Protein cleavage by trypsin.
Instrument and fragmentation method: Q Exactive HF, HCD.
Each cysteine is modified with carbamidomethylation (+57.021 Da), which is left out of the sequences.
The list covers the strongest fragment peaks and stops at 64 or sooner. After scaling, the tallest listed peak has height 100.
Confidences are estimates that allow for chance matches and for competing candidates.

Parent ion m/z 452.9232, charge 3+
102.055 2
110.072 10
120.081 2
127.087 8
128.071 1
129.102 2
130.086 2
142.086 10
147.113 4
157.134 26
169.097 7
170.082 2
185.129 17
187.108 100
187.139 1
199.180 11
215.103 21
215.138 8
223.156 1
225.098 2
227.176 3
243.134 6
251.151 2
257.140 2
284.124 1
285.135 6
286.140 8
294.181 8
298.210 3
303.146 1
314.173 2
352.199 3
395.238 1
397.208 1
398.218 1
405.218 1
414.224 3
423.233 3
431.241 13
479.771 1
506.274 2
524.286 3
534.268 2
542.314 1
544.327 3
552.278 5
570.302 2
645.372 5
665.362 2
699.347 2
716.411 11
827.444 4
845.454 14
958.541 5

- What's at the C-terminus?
  That is lysine (K).

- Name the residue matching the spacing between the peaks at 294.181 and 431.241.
  A residue mass of 137.059, that of histidine (H), matches the observed gap of 137.060.

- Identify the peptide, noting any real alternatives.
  {"DVALIEATLHFK": "confident, 99%"}

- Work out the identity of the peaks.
  102.055 = immonium E; 110.072 = immonium H; 120.081 = immonium F; 129.102 = y1-H2O+; 130.086 = y1-NH3+; 147.113 = y1+; 157.134 = internal AL-CO; 185.129 = internal AL; 187.108 = a2+; 199.180 = internal LI-CO; 215.103 = b2+; 215.138 = internal TL; 223.156 = internal LH-CO; 227.176 = internal LI; 243.134 = internal IE; 251.151 = internal LH; 257.140 = internal HF-CO; 285.135 = internal HF; 286.140 = b3+; 294.181 = y2+; 298.210 = internal ALI; 314.173 = internal IEA; 352.199 = internal TLH; 398.218 = internal LHF; 414.224 = y7-H2O++; 423.233 = y7++; 431.241 = y3+; 479.771 = y8++; 544.327 = y4+; 645.372 = y5+; 716.411 = y6+; 827.444 = y7-H2O+; 845.454 = y7+; 958.541 = y8+

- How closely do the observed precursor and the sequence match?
  The deviation from the calculated m/z of 452.9222 is +2.1 ppm.

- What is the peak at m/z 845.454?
  It is y7+ at m/z 845.454: the last 7 residues (EATLHFK), charge 1+.